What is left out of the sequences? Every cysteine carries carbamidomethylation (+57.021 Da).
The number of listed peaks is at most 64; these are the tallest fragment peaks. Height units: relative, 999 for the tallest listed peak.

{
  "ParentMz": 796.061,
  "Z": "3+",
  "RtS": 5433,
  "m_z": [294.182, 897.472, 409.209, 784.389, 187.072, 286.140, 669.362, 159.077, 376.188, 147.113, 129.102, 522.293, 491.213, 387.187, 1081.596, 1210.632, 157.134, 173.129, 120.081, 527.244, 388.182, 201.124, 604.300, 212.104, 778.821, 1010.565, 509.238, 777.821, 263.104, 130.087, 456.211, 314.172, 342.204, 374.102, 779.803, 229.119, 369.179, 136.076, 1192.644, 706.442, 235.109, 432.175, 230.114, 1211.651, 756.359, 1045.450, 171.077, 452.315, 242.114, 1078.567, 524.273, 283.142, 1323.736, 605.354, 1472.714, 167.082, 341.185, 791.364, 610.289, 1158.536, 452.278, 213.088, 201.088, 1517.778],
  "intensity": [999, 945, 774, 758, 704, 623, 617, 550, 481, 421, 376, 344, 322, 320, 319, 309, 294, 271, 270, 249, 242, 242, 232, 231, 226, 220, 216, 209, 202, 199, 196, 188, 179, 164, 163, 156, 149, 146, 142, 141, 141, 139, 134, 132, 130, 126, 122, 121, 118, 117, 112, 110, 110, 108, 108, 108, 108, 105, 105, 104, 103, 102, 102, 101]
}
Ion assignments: 147.113 -> y(1) +K; 294.182 -> y(2) +F; 409.209 -> y(3) +D; 522.293 -> y(4) +L; 669.362 -> y(5) +F; 784.389 -> y(6) +D; 897.472 -> y(7) +L; 1010.565 -> y(8) +I; 1081.596 -> y(9) +A; 1210.632 -> y(10) +E; 187.072 -> b(2) +DA; 286.140 -> b(3) +V; 387.187 -> b(4) +T; 129.102 -> y(1)-H2O; 130.087 -> y(1)-NH3; 369.179 -> b(4)-H2O; 456.211 -> b(5)-H2O; 527.244 -> b(6)-H2O; 756.359 -> b(8)-H2O; 1045.450 -> b(11)-H2O; 1158.536 -> b(12)-H2O; 159.077 -> a(2); 173.129 -> internal VT-CO; 201.088 -> internal EA; 201.124 -> internal VT; 212.104 -> internal QT-H2O; 229.119 -> internal LD; 230.114 -> internal QT; 235.109 -> internal DF-CO; 263.104 -> internal DF; 314.172 -> internal LEA; 342.204 -> internal ILD; 376.188 -> internal LDF; 388.182 -> internal TSAQ; 432.175 -> internal QTSD; 491.213 -> internal DFLD; 120.081 -> imm(F)
Proposed peptides:
1. DAVTSAQTSDSLEAILDFLDFK (prob. 99%)
Modifications: none
Formula: C105H164N24O39
Share of listed intensity explained: 77%
Bond coverage: 13 of 21
Source protein: Microsomal triglyceride transfer protein large subunit (MTTP, P55157)
Residues: 361-382
Protein's organism: Homo sapiens
Order taken from the database: D1-A2, S5-L12

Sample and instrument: Source organism: Homo sapiens. The sample: clinical group: histologically normal; time: fetal; material: liver; extract: basic reversed-phase peptide fractionation; method: basic reversed-phase fractionation, LTQ Orbitrap Elite; fraction: 01. Fragmentation was carried out by HCD.